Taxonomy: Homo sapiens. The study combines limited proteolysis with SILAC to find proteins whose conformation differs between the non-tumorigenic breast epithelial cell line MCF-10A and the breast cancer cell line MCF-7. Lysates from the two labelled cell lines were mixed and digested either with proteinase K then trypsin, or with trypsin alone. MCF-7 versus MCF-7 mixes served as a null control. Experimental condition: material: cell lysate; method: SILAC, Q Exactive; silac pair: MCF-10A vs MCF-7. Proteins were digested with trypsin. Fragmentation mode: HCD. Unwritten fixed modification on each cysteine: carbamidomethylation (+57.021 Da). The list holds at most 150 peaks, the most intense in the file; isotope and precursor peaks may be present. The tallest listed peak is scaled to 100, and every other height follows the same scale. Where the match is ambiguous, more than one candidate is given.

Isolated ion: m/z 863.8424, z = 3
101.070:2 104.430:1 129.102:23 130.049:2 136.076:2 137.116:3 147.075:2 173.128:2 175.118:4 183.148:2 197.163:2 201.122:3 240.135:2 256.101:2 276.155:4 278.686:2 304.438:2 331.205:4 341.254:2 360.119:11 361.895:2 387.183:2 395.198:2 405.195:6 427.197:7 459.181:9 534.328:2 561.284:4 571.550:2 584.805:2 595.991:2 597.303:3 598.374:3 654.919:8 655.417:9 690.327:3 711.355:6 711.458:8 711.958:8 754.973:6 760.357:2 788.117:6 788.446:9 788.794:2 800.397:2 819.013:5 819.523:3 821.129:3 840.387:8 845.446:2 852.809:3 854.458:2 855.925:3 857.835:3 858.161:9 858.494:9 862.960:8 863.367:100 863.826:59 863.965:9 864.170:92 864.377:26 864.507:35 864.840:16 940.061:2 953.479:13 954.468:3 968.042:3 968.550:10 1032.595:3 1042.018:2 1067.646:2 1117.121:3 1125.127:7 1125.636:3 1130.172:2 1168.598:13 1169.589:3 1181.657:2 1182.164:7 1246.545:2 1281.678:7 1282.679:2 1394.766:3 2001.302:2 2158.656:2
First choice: KVLGEKGKNIKIISKIENHEGVR, probability 99%
PTMs: none | Calculated mass: 2588.5126 Da | Precursor error: -2.8 ppm | Share of listed intensity explained: 26% | Protein match: Pyruvate kinase PKM (PKM, P14618) | Neutral mass: 2588.505 Da | Residues the ladder does not order: K1-V2, G4-K6, G7-I10, H19-E20, G21-V22
Peaks accounted for: y1 +R (175.118) | y3 +GV (331.205) | y5 +HE (597.303) | y6 +N (711.355) | y7 +E (840.387) | y8 +I (953.479) | y10 +SK (1168.598) | y10++ (584.805) | y11 +I (1281.678) | y12 +I (1394.766) | y17++ (968.042) | y20++ +GEK (1125.127) | y21++ +L (1181.657) | y21+++ (788.117) | b3 +KVL (341.254) | b6 +GEK (655.417) | b10 (1067.646) | b10++ (534.328) | b11++ +K (598.374) | b12++ +I (654.919) | b13++ +I (711.458) | b14++ +S (754.973) | b15++ +K (819.013) | b20++ (1130.172) | precursor-H2O+++ (857.835) | precursor-NH3+++ (858.161) | int IS-CO (173.128) | int IS (201.122) | b13++ iso1 (711.958) | y21+++ iso1 (788.446) | precursor-NH3+++ iso1 (858.494) | y20++ iso1 (1125.636) | y11 iso1 (1282.679)